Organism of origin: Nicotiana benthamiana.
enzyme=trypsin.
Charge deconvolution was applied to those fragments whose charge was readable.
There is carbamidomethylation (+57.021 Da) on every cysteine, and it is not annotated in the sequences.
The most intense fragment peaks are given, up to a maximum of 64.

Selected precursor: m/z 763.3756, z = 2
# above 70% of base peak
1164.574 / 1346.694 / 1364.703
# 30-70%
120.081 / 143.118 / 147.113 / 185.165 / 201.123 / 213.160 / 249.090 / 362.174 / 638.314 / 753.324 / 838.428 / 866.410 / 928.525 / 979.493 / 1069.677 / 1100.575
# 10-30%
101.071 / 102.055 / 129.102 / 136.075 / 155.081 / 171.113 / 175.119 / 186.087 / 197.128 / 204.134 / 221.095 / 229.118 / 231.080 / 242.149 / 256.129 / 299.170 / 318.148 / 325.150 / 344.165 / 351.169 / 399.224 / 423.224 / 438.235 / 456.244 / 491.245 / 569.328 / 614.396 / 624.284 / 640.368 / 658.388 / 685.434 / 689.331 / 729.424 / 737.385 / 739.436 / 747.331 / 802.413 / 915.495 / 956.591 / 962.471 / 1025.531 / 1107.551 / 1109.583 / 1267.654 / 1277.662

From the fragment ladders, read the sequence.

The neutral mass is 1524.737 Da for the 2+ precursor at m/z 763.3756.

y ions in order from the C-terminus, measured from water plus a proton (19.018):
y1 147.113: +128.095 = K
y2 204.134: +57.021 = G
y3 351.169: +147.035 = M(+15.99)
y5 624.284: +273.115 = maybe C(+57.02) + L/I, or S + W; order not shown
y6 753.324: +129.040 = E
y7 866.410: +113.086 = L/I
y8 979.493: +113.083 = L/I
y9 1107.551: +128.058 = Q
y10 1164.574: +57.023 = G
y11 1277.662: +113.088 = L/I
From the last y ion to the intact peptide (MH+): 248.08 = maybe M(+15.99) + T; order not shown

The b series is read from the N-terminus and starts from a proton (1.007):
b2 249.090: +248.083 = maybe M(+15.99) + T; order not shown
b3 362.174: +113.084 = L/I

From these steps alone: [248.083]LGQLLE[273.115]M(+15.99)GK. Each L may be isoleucine.

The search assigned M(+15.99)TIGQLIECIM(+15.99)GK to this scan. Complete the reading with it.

The gap of 248.083 is M(+15.99)T, calculated 248.083.
The gap of 273.115 is C(+57.02)I, calculated 273.115.
Total: 1524.735 Da calculated, 1524.737 Da from the precursor.

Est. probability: 99%
Fragment assignments: y1 +K = 147.113, y2 +G = 204.134, y3 +M(+15.99) = 351.169, y5 +CI = 624.284, y6 +E = 753.324, y7 +I = 866.410, y8 +L = 979.493, y9 +Q = 1107.551, y10 +G = 1164.574, y11 +I = 1277.662, b2 +M(+15.99)T = 249.090, b3 +I = 362.174, y1-H2O = 129.102, y6-CH4SO = 689.331, y7-CH4SO = 802.413, y8-CH4SO = 915.495, y8-NH3 = 962.471, y10-CH4SO = 1100.575, b2-H2O = 231.080, b3-H2O = 344.165, a2 = 221.095, int IGQ = 299.170, int IM(+15.99)G = 318.148, imm(Q) = 101.071, imm(E) = 102.055